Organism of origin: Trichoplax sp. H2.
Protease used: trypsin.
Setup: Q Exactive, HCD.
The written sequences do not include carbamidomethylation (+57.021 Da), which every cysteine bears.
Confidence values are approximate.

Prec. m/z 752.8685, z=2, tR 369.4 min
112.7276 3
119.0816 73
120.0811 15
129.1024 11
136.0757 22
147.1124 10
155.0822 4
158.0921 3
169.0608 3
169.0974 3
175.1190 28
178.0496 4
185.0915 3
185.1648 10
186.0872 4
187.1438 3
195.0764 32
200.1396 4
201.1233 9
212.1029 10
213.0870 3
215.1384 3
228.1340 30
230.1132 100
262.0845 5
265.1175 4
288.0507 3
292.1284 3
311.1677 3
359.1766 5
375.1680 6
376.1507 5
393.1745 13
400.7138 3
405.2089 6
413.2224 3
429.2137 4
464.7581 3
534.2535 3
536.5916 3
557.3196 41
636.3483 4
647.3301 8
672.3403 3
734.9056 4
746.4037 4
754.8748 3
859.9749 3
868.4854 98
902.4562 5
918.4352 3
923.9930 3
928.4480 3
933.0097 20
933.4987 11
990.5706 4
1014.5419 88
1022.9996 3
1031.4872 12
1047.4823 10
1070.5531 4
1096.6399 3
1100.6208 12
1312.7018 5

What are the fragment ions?
175.12 -> y1 | 557.32 -> y4 | 672.34 -> y5 | 902.46 -> y7 | 1031.49 -> y8 | 228.13 -> b2 | 375.17 -> b3 | 158.09 -> y1-NH3 | 200.14 -> a2

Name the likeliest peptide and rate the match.
INM(+15.99)VEVMDPWVR - very likely

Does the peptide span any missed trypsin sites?
Zero missed sites.